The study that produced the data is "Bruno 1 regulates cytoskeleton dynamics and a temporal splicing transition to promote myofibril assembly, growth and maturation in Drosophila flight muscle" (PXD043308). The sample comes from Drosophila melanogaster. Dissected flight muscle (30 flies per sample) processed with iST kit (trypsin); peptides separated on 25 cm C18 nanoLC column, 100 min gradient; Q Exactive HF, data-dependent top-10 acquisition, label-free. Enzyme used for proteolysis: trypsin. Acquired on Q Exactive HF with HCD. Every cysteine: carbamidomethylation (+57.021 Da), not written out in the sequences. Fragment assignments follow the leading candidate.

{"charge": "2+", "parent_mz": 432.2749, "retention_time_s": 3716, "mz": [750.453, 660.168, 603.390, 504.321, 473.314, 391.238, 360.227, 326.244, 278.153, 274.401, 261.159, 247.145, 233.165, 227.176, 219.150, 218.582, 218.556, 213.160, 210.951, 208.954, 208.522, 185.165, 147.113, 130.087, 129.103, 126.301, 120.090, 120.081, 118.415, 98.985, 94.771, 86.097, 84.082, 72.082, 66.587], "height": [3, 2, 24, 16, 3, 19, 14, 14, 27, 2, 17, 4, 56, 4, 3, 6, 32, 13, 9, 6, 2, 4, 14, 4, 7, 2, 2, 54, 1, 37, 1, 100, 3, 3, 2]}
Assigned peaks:
y1+ +K: 147.113
y2+ +M: 278.153
y3+ +L: 391.238
y4+ +L: 504.321
y5+ +V: 603.390
y6+ +F: 750.453
b2+ +LF: 261.159
b3+ +V: 360.227
b4+ +L: 473.314
y1-H2O+: 129.103
y1-NH3+: 130.087
a2+: 233.165
internal VL-CO: 185.165
internal VL: 213.160
internal FV-CO: 219.150
internal LL: 227.176
internal FV: 247.145
internal VLL: 326.244
V immonium: 72.082
K-NH3 immonium: 84.082
L/I immonium: 86.097
F immonium: 120.081
Shortlist:
1. LFVLLMK (prob. 0.99)
Modified residues: none
Molecular formula: C43H74N8O8S
Cleavages seen: 6 of 6
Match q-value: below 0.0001
Precursor neutral mass: 862.535 Da